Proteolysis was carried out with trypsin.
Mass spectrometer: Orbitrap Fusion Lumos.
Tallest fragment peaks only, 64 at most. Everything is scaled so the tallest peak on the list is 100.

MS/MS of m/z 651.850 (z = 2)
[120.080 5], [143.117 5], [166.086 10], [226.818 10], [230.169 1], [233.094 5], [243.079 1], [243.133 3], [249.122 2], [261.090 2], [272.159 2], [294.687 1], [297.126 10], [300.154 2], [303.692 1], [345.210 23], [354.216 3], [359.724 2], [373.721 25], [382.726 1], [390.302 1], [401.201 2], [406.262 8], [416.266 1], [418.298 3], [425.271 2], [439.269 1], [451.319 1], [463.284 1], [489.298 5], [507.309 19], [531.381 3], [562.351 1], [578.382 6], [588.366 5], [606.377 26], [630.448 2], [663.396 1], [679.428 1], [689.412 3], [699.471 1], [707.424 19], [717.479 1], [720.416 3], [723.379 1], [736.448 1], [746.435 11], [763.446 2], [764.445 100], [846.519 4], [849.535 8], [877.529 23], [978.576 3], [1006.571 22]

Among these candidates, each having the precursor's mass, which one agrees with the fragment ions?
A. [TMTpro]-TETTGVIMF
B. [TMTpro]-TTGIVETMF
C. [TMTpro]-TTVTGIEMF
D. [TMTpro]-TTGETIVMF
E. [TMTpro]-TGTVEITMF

The answer is C. b and y ions matched in the spectrum: 4 for A, 5 for B, 9 for C, 5 for D and 6 for E.

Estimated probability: 0.99
Peaks accounted for: 166.086 -> y1, 297.126 -> y2, 406.262 -> b1, 507.309 -> b2, 606.377 -> b3, 707.424 -> b4, 764.445 -> b5, 877.529 -> b6, 1006.571 -> b7, 489.298 -> b2-H2O, 588.366 -> b3-H2O, 689.412 -> b4-H2O, 746.435 -> b5-H2O, 578.382 -> a3, 679.428 -> a4, 736.448 -> a5, 849.535 -> a6, 978.576 -> a7, 233.094 -> internal EM-CO, 243.079 -> internal EM-H2O, 243.133 -> internal IE, 261.090 -> internal EM, 272.159 -> internal TGI, 300.154 -> internal GIE, 401.201 -> internal TGIE, 120.080 -> F immonium